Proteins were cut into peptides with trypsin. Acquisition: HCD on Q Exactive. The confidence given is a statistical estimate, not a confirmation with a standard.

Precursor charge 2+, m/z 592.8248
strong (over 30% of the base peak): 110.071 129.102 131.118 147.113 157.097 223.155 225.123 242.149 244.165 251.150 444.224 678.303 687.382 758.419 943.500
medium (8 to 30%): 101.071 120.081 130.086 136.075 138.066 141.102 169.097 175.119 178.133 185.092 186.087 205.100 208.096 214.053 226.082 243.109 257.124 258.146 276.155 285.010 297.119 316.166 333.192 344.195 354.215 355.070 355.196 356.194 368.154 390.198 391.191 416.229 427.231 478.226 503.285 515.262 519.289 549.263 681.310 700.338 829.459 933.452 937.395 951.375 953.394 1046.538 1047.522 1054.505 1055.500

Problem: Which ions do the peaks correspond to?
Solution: [(147.113, "y1"), (244.165, "y2"), (519.289, "y4"), (687.382, "y6"), (344.195, "y6^2"), (758.419, "y7"), (829.459, "y8"), (943.500, "y9"), (242.149, "b2"), (356.194, "b3"), (427.231, "b4"), (129.102, "y1-H2O"), (130.086, "y1-NH3"), (354.215, "y3-H2O"), (355.196, "y3-NH3"), (225.123, "b2-NH3"), (257.124, "NAA internal"), (316.166, "PAF internal"), (444.224, "PAFQ internal"), (101.071, "immonium Q"), (120.081, "immonium F")]

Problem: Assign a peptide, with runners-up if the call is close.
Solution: LQNAAPAFQPK (99%)

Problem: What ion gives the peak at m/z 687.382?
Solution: Ion: y6. m/z: 687.382. Corresponds to the last 6 residues (PAFQPK), charge 1+.

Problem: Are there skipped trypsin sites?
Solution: None were missed.

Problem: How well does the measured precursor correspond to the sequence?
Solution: From the calculated m/z, 592.8248, an error of +0.1 ppm follows.